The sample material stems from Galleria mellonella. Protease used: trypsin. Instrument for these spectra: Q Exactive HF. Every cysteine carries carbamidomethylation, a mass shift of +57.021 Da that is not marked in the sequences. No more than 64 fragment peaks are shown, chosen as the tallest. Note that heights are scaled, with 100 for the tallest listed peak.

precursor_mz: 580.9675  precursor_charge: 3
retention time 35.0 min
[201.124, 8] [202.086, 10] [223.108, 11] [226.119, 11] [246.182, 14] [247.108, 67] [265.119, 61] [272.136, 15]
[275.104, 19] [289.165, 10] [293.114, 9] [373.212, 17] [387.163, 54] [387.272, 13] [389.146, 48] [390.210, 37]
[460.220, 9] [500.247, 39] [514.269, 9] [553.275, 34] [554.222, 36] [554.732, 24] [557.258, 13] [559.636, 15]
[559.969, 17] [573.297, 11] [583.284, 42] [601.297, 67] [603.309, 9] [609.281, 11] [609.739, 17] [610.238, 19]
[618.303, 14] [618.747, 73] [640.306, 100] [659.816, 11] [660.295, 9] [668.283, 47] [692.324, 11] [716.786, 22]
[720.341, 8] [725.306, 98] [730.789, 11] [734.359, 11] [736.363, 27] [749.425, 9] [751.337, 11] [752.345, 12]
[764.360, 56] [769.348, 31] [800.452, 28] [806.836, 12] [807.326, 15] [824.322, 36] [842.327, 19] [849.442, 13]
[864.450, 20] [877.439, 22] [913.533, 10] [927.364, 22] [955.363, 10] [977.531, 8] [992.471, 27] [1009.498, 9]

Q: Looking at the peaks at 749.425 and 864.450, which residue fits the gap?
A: Measured gap 115.025 versus residue mass 115.027: a match to aspartate (D).

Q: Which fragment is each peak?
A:
ion	m/z
y(2)	246.182
y(6)	749.425
y(7)	864.450
y(8)	977.531
b(2)	272.136
b(3)	387.163
b(4)	500.247
b(5)	601.297
b(6)	764.360
b(7)	877.439
b(8)	992.471
b(10)++	618.303
y(7)-CH4SO	800.452
y(8)-CH4SO	913.533
b(5)-H2O	583.284
a(5)	573.297
a(6)	736.363
parent-CH4SO+++	559.636
parent-CH4SO+++ iso1	559.969

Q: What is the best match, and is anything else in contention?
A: {"RDDLTYLDKDM[+15.9949]LVK": "99%"}